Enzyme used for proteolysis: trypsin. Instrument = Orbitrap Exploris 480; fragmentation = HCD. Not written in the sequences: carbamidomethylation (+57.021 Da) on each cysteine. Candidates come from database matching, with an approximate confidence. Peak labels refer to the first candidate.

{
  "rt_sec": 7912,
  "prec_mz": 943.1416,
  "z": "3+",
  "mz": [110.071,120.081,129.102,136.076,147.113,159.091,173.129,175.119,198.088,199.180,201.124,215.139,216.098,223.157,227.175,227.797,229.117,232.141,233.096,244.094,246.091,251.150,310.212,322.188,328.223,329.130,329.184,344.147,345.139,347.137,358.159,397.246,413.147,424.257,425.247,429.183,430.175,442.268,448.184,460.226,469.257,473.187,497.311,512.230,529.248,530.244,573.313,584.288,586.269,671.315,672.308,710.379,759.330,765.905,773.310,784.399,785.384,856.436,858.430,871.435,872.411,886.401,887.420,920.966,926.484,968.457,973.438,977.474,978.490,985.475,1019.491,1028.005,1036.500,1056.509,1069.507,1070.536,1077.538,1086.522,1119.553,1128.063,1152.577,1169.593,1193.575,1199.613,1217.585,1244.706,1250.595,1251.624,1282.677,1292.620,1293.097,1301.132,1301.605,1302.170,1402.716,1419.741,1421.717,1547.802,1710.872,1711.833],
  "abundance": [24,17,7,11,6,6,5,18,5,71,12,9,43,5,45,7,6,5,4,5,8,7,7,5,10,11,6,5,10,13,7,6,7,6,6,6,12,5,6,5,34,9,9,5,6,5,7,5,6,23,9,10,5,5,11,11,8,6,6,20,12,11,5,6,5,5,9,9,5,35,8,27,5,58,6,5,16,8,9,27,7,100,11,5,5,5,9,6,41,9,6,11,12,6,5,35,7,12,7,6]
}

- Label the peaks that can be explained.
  {"y1+": 175.119, "y2+": 322.188, "y3+": 469.257, "y4+": 584.288, "y5+": 671.315, "y6+": 784.399, "y7+": 871.435, "y8+": 985.475, "y9+": 1056.509, "y10+": 1169.593, "y11+": 1282.677, "y12+": 1419.741, "y12++": 710.379, "y13+": 1547.802, "y14+": 1710.872, "y16++": 977.474, "y17++": 1028.005, "y18++": 1077.538, "y19++": 1128.063, "y20++": 1193.575, "y21++": 1250.595, "y22++": 1301.132, "b2+": 227.175, "b3+": 328.223, "b4+": 442.268, "b5+": 573.313, "y8-NH3+": 968.457, "y10-NH3+": 1152.577, "y12-NH3+": 1402.716, "y17-NH3++": 1019.491, "y19-NH3++": 1119.553, "y22-NH3++": 1292.620, "b3-H2O+": 310.212, "b4-H2O+": 424.257, "b4-NH3+": 425.247, "b19-NH3++": 1070.536, "a2+": 199.180, "TV-CO internal": 173.129, "TN-H2O internal": 198.088, "TV internal": 201.124, "LT internal": 215.139, "TN internal": 216.098, "HI-CO internal": 223.157, "MT internal": 233.096, "NE internal": 244.094, "NM internal": 246.091, "HI internal": 251.150, "TNM-H2O internal": 329.130, "LTN internal": 329.184, "TNE internal": 345.139, "TNM internal": 347.137, "TNMT internal": 448.184, "LTNM internal": 460.226, "imm(H)": 110.071, "imm(F)": 120.081, "imm(Y)": 136.076}

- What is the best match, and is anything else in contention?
  LLTNMTVTNEYQHILANSISDFFR
Confidence: 99%

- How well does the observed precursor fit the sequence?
  Theoretical m/z = 943.1410, thus error = +0.7 ppm.

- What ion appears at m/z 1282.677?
  Assignment for m/z 1282.677: y11+, i.e. the last 11 residues (ILANSISDFFR), charge 1+.

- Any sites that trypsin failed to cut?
  It has none.

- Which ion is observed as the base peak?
  For m/z 1169.593, the assignment is y10+: the last 10 residues (LANSISDFFR), charge 1+.